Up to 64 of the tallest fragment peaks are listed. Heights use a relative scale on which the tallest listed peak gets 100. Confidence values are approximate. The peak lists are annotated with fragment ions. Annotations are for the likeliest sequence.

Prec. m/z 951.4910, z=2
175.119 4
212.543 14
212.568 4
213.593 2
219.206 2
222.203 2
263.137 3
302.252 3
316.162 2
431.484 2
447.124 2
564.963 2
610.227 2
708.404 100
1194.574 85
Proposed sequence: unassigned
Observed mass: 1900.967 Da

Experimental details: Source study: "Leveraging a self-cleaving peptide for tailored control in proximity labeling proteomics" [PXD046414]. The biological source of the sample is Homo sapiens. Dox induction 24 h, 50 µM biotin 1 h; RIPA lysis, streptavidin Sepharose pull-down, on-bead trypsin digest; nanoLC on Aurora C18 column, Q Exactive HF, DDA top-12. Experimental condition: material: cells; extract: streptavidin pull-down of biotinylated proteins. Cleavage enzyme: trypsin. Instrument = Q Exactive HF. Where isotope peaks gave a fragment's charge, it was converted to its singly charged m/z.